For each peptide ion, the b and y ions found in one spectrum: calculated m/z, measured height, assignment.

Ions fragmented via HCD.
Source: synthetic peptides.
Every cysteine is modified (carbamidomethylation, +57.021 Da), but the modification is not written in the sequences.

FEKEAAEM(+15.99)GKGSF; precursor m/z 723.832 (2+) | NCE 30
166.086 : 170 <y1>; 277.118 : 260 <b2>; 405.213 : 140 <b3>; 438.235 : 90 <y4>;
495.256 : 180 <y5>; 534.256 : 410 <b4>; 569.266 : 130 <b10^2>; 585.777 : 1000 <y11^2>;
605.293 : 230 <b5>; 641.293 : 330 <b12^2>; 642.292 : 190 <y6>; 650.298 : 230 <y12^2>;
676.330 : 190 <b6>; 771.334 : 140 <y7>; 805.373 : 140 <b7>; 842.371 : 280 <y8>;
913.408 : 410 <y9>; 952.408 : 110 <b8>; 1042.451 : 380 <y10>; 1170.546 : 180 <y11>

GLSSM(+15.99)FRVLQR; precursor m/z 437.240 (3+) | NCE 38
171.113 : 296 <b2>; 175.119 : 1000 <y1>; 303.178 : 111 <y2>; 336.219 : 74 <y5^2>;
409.753 : 333 <y6^2>; 416.262 : 259 <y3>; 515.330 : 407 <y4>; 526.787 : 74 <y8^2>;
570.303 : 333 <y9^2>

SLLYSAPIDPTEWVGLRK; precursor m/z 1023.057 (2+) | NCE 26
201.123 : 111 <b2>; 303.214 : 28 <y2>; 314.207 : 250 <b3>; 473.319 : 83 <y4>;
477.271 : 83 <b4>; 564.303 : 28 <b5>; 572.388 : 28 <y5>; 635.340 : 139 <b6>;
705.891 : 333 <y12^2>; 741.409 : 167 <y13^2>; 758.467 : 56 <y6>; 784.925 : 83 <y14^2>;
866.457 : 222 <y15^2>; 922.999 : 194 <y16^2>; 960.504 : 83 <b9>; 1085.610 : 694 <y9>;
1200.637 : 139 <y10>; 1313.721 : 28 <y11>; 1410.774 : 1000 <y12>; 1481.811 : 167 <y13>;
1568.843 : 167 <y14>; 1731.906 : 56 <y15>

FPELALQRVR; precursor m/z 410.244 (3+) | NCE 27
175.119 : 35 <y1>; 245.128 : 24 <b2>; 336.219 : 12 <y5^2>; 371.738 : 82 <y6^2>;
428.280 : 365 <y7^2>; 492.801 : 706 <y8^2>; 541.327 : 1000 <y9^2>

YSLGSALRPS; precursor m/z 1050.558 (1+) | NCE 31
203.103 : 260 <y2>; 359.204 : 60 <y3>; 421.208 : 30 <b4>; 472.288 : 50 <y4>;
508.240 : 60 <b5>; 543.325 : 60 <y5>; 579.277 : 110 <b6>; 687.378 : 60 <y7>;
692.361 : 90 <b7>; 800.462 : 60 <y8>; 848.462 : 1000 <b8>; 887.495 : 40 <y9>;
945.515 : 190 <b9>

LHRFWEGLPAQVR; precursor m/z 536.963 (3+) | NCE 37
175.119 : 120 <y1>; 251.150 : 70 <b2>; 274.187 : 30 <y2>; 285.672 : 270 <y5^2>;
370.703 : 40 <b5^2>; 402.246 : 110 <y3>; 407.251 : 50 <b3>; 435.224 : 50 <b6^2>;
463.735 : 160 <b7^2>; 473.283 : 260 <y4>; 520.277 : 20 <b8^2>; 554.320 : 50 <b4>;
570.336 : 1000 <y5>; 679.870 : 70 <y11^2>; 683.420 : 20 <y6>; 740.441 : 130 <y7>;
748.399 : 80 <y12^2>; 869.442 : 70 <b6>; 926.463 : 290 <b7>; 1039.547 : 50 <b8>;
1202.632 : 10 <y10>

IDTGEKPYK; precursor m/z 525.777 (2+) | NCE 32
147.113 : 210 <y1>; 229.118 : 740 <b2>; 310.176 : 80 <y2>; 330.166 : 60 <b3>;
361.198 : 70 <y6^2>; 387.187 : 10 <b4>; 407.229 : 610 <y3>; 411.721 : 1000 <y7^2>;
469.235 : 520 <y8^2>; 516.230 : 40 <b5>; 535.324 : 240 <y4>; 644.325 : 20 <b6>;
664.366 : 80 <y5>; 721.388 : 390 <y6>; 741.378 : 10 <b7>; 822.436 : 830 <y7>;
904.441 : 40 <b8>; 937.463 : 760 <y8>

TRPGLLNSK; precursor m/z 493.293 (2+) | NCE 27
147.113 : 1000 <y1>; 234.145 : 545 <y2>; 258.156 : 714 <b2>; 348.188 : 390 <y3>;
355.209 : 247 <b3>; 364.719 : 117 <y7^2>; 376.724 : 156 <b7^2>; 461.272 : 169 <y4>;
525.314 : 390 <b5>; 638.398 : 766 <b6>; 728.430 : 961 <y7>; 752.441 : 818 <b7>;
839.473 : 649 <b8>

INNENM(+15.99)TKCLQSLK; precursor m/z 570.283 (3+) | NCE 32
147.113 : 170 <y1>; 228.134 : 210 <b2>; 260.197 : 90 <y2>; 347.229 : 210 <y3>;
475.287 : 100 <y4>; 489.276 : 10 <y8^2>; 562.794 : 60 <y9^2>; 588.372 : 70 <y5>;
619.815 : 230 <y10^2>; 684.336 : 170 <y11^2>; 741.358 : 730 <y12^2>; 748.402 : 270 <y6>;
781.869 : 140 <b13^2>; 798.379 : 1000 <y13^2>; 876.497 : 80 <y7>; 977.545 : 90 <y8>;
1121.471 : 10 <b9>; 1124.580 : 20 <y9>; 1238.623 : 40 <y10>

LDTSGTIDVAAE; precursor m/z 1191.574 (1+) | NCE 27
330.166 : 170 <b3>; 474.219 : 210 <b5>; 575.267 : 590 <b6>; 617.314 : 110 <y6>;
688.351 : 450 <b7>; 803.378 : 1000 <b8>; 902.447 : 650 <b9>; 973.484 : 390 <b10>;
1044.521 : 310 <b11>

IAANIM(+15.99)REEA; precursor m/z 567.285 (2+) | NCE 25
185.128 : 1000 <b2>; 219.098 : 60 <y2>; 256.166 : 270 <b3>; 348.140 : 20 <y3>;
370.208 : 240 <b4>; 382.684 : 20 <y6^2>; 439.705 : 60 <y7^2>; 458.239 : 120 <b8^2>;
475.224 : 380 <y8^2>; 483.293 : 110 <b5>; 504.241 : 200 <y4>; 510.743 : 140 <y9^2>;
522.761 : 640 <b9^2>; 630.328 : 50 <b6>; 651.277 : 500 <y5>; 764.361 : 250 <y6>;
786.429 : 30 <b7>; 878.404 : 370 <y7>; 915.472 : 110 <b8>; 949.441 : 770 <y8>;
1020.478 : 340 <y9>; 1044.514 : 20 <b9>

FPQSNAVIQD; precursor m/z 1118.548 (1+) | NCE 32
245.128 : 150 <b2>; 373.187 : 280 <b3>; 460.219 : 300 <b4>; 574.262 : 270 <b5>;
645.299 : 1000 <b6>; 744.367 : 750 <b7>; 857.452 : 340 <b8>

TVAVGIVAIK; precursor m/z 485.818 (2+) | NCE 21
147.113 : 10 <y1>; 201.123 : 480 <b2>; 272.160 : 170 <b3>; 331.234 : 10 <y3>;
371.229 : 70 <b4>; 385.760 : 30 <y8^2>; 430.302 : 20 <y4>; 435.295 : 10 <y9^2>;
543.386 : 20 <y5>; 600.408 : 250 <y6>; 699.476 : 150 <y7>; 770.513 : 1000 <y8>

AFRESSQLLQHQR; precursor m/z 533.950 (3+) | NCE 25
175.119 : 111 <y1>; 220.622 : 74 <y3^2>; 284.651 : 62 <y4^2>; 303.178 : 259 <y2>;
341.193 : 247 <y5^2>; 397.735 : 161 <y6^2>; 403.693 : 173 <b7^2>; 440.236 : 593 <y3>;
460.235 : 383 <b8^2>; 516.777 : 99 <b9^2>; 568.295 : 1000 <y4>; 580.807 : 74 <b10^2>;
649.336 : 210 <b11^2>; 678.321 : 86 <b6>; 681.379 : 617 <y5>; 713.365 : 210 <b12^2>;
794.463 : 111 <y6>; 806.379 : 667 <b7>; 919.463 : 629 <b8>; 1032.547 : 86 <b9>;
1160.606 : 74 <b10>